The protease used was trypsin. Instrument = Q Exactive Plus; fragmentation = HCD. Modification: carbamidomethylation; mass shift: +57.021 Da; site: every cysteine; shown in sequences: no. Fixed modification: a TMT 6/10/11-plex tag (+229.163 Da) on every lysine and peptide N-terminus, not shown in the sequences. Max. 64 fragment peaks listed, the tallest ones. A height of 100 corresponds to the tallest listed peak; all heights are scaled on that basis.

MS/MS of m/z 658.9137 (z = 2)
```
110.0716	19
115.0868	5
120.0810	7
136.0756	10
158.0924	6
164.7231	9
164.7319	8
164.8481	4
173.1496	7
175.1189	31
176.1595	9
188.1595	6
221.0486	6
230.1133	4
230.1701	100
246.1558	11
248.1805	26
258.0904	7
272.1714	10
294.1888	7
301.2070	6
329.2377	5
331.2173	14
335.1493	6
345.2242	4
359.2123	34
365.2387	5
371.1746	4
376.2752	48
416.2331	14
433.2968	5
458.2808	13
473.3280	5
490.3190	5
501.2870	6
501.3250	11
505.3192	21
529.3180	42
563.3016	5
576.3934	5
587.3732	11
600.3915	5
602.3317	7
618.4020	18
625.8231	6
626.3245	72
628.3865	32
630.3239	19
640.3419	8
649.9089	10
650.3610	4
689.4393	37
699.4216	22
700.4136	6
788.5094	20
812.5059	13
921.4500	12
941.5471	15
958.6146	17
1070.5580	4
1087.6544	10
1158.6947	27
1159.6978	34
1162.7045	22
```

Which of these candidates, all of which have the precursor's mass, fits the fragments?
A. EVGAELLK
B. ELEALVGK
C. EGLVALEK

EGLVALEK, listed as C. Number of matched b and y ions: 5 for A, 5 for B and 14 for C.

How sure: firm
Assigned peaks:
- tag ion, 230.1701
- a1, 331.2173
- y4²⁺, 345.2242
- b1, 359.2123
- y1, 376.2752
- b2, 416.2331
- a3, 501.3250
- y2, 505.3192
- b3, 529.3180
- y3-H2O, 600.3915
- y3, 618.4020
- b4, 628.3865
- precursor-H2O²⁺, 649.9089
- y4, 689.4393
- b5, 699.4216
- y5, 788.5094
- b6, 812.5059
- b7, 941.5471
- y7, 958.6146